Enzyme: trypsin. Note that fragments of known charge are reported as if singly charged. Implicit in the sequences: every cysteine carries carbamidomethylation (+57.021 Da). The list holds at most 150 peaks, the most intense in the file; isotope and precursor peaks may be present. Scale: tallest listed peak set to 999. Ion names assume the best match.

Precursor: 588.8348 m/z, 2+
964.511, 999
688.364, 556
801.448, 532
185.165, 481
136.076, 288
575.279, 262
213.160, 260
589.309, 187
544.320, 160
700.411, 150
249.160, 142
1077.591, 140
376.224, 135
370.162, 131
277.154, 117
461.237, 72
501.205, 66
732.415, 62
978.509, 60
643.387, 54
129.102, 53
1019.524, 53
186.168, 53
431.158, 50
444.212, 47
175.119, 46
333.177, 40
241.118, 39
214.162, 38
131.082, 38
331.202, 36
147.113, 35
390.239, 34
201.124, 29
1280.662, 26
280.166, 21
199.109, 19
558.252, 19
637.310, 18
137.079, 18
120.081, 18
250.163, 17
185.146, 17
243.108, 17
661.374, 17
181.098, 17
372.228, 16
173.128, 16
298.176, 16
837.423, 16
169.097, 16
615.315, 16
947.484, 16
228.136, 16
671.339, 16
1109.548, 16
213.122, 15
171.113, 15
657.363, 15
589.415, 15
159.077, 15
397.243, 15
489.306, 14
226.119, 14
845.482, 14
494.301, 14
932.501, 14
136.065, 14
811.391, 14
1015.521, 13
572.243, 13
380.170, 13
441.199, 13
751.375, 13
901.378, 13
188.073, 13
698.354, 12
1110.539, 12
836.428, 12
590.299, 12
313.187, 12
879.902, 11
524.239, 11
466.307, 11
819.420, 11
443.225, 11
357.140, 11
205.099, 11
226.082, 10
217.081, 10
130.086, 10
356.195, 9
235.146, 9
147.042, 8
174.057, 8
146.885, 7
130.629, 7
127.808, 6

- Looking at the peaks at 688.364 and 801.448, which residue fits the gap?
  Peak-to-peak difference 113.084; matches leucine or isoleucine (L/I), residue mass 113.084.

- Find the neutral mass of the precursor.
  By the relation M = (m/z − 1.00728) × 2, M is 1175.655 Da.

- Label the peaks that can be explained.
  147.113: y1
333.177: y3
461.237: y4
575.279: y5
688.364: y6
801.448: y7
964.511: y8
1077.591: y9
213.160: b2
376.224: b3
489.306: b4
129.102: y1-H2O
130.086: y1-NH3
443.225: y4-H2O
444.212: y4-NH3
558.252: y5-NH3
671.339: y6-NH3
947.484: y8-NH3
185.165: a2
228.136: LN internal
243.108: NQ internal
249.160: LY-CO internal
277.154: LY internal
356.195: LNQ internal
390.239: LYL internal
136.076: Imm-Y
137.079: Imm-Y 13C
186.168: a2 13C
214.162: b2 13C
250.163: LY-CO internal 13C

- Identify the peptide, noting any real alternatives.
    VLYLLNQGEK (confidence 99%)